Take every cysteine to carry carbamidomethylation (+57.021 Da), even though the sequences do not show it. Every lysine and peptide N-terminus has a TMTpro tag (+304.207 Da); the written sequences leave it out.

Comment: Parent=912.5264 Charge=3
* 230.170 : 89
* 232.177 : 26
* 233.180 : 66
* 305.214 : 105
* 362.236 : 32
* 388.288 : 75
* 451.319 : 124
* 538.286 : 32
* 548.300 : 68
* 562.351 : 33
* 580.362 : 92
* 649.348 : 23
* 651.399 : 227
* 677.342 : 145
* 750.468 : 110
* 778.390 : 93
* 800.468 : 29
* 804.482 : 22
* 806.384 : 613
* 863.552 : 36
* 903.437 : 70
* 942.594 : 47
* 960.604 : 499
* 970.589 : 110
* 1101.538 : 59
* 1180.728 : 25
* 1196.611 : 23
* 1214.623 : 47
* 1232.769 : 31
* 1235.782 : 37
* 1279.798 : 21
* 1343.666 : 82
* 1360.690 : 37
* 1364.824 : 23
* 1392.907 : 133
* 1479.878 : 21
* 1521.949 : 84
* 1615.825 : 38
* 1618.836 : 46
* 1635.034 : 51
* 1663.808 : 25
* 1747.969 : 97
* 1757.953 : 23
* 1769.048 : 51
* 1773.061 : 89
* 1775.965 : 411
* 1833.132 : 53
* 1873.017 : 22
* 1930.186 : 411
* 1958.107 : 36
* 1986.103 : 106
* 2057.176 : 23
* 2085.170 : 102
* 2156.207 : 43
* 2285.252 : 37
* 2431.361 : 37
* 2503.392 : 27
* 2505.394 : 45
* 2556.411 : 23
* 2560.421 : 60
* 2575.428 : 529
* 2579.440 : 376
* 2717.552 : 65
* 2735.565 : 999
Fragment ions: 451.319: y(1) +K; 580.362: y(2) +E; 651.399: y(3) +A; 750.468: y(4) +V; 863.552: y(5) +L; 960.604: y(6) +P; 1392.907: y(7) +K; 1521.949: y(8) +E; 1635.034: y(9) +I; 1833.132: y(11) +PT; 1930.186: y(12) +P; 362.236: b(1) +G; 548.300: b(3) +GE; 677.342: b(4) +E; 806.384: b(5) +E; 903.437: b(6) +P; 1101.538: b(8) +PT; 1214.623: b(9) +I; 1343.666: b(10) +E; 1775.965: b(11) +K; 1873.017: b(12) +P; 1986.103: b(13) +L; 2085.170: b(14) +V; 2156.207: b(15) +A; 2285.252: b(16) +E; 562.351: y(2)-H2O; 942.594: y(6)-H2O; 1196.611: b(9)-H2O; 1757.953: b(11)-H2O; 649.348: a(4); 778.390: a(5); 1747.969: a(11); 1958.107: a(13); 2057.176: a(14); 2735.565: p; 538.286: internal PPTIE; 970.589: internal PPTIEK; 305.214: whole tag
Best hit: GGEEEPPTIEKPLVAEK - firm
Mods: only the fixed ones | Molecular formula: C104[13C]21H206N22[15N]6O38 | Intensity explained: 73% | Measured neutral mass: 2734.557 Da | Stretches of unproven order: G2-E3, P7-T8

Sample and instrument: Organism: Rattus norvegicus. Conditions of this sample: material: hippocampus; time: aged (70 weeks old at start); tmt mix: ethanol gavage and water gavage rats; fraction: 20. The protease used was trypsin. Mass spectrometer: Q Exactive HF.